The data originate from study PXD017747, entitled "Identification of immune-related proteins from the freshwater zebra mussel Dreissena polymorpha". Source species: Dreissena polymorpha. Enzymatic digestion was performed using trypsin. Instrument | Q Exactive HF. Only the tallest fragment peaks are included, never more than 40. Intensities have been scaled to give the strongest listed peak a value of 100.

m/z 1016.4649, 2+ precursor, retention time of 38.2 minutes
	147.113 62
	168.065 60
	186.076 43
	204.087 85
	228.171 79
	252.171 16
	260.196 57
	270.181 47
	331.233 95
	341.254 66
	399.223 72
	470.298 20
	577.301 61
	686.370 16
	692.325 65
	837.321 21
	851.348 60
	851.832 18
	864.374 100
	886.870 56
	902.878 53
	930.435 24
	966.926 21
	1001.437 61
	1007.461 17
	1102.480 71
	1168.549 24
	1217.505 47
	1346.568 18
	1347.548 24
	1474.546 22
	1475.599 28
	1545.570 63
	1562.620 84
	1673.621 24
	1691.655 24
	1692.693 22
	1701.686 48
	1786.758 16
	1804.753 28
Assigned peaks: 864.37 y8; 331.23 y3; 1562.62 y14; 228.17 b2; 1102.48 y10; 341.25 b3; 692.33 y6; 147.11 y1; 1001.44 y9; 577.30 y5; 851.35 b15(2+); 260.20 y2; 886.87 b16(2+); 902.88 y16(2+); 1701.69 b15; 1217.51 y11; 1804.75 y16; 1475.60 y13; 930.44 b8; 1168.55 b10; 1691.66 y15; 966.93 y17(2+); 837.32 y15-H2O(2+); 470.30 b4; 1007.46 prec-H2O(2+); 686.37 b6; 1786.76 y16-H2O
Hits:
1. VKLESQ[Deamidated]EDTHGDDMDALK, probability 0.98
Mods: deamidation on Q6; Calculated mass: 2030.9103 Da; Mass error: +2.5 ppm; Bond coverage: 15 of 17; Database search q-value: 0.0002; Protein's organism: Dreissena polymorpha; Observed mass: 2030.915 Da